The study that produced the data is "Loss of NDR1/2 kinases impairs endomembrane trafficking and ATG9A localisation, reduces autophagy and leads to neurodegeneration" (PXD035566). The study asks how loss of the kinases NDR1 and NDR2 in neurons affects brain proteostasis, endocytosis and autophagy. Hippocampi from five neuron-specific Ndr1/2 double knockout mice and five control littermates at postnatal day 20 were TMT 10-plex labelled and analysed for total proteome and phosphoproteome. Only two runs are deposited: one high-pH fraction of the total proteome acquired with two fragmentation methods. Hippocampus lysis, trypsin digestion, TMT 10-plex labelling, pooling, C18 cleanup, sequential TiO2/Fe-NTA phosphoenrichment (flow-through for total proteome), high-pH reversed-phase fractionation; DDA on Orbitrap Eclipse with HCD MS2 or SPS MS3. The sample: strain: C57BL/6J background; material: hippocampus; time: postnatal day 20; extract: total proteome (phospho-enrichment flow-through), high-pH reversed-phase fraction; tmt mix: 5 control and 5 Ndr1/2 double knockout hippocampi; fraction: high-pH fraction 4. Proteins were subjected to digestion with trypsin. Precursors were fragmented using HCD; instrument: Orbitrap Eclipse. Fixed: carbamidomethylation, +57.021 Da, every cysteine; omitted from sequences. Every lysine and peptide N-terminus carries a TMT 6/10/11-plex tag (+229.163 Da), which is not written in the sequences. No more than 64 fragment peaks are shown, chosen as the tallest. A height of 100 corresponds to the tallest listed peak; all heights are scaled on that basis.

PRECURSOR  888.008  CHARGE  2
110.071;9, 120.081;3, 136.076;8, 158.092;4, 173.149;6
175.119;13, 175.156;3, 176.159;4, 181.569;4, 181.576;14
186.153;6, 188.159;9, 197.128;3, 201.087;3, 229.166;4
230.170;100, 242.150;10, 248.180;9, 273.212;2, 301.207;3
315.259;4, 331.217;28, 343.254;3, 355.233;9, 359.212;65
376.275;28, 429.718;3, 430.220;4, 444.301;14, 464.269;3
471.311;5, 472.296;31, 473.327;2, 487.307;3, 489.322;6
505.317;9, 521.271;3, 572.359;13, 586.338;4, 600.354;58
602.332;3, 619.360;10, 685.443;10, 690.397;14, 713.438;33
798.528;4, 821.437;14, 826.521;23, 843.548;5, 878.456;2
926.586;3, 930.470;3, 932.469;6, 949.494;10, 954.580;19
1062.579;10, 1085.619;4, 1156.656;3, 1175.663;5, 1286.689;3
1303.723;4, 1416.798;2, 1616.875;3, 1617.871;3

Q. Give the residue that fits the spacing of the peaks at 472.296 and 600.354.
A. The gap comes to 128.058. The residue that fits is glutamine (Q), residue mass 128.059.

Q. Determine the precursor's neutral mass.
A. (m/z − 1.00728) × 2 = 1774.001 Da.

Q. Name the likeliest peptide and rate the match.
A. EIQLLQMANEK, high

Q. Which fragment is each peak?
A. [(376.275, "y1"), (505.317, "y2"), (619.360, "y3"), (690.397, "y4"), (821.437, "y5"), (949.494, "y6"), (1062.579, "y7"), (1175.663, "y8"), (1303.723, "y9"), (1416.798, "y10"), (359.212, "b1"), (472.296, "b2"), (600.354, "b3"), (713.438, "b4"), (826.521, "b5"), (954.580, "b6"), (1085.619, "b7"), (1156.656, "b8"), (487.307, "y2-H2O"), (602.332, "y3-NH3"), (932.469, "y6-NH3"), (1286.689, "y9-NH3"), (331.217, "a1"), (444.301, "a2"), (572.359, "a3"), (685.443, "a4"), (798.528, "a5"), (926.586, "a6"), (242.150, "int(IQ)"), (355.233, "int(IQL)"), (230.170, "cleaved tag")]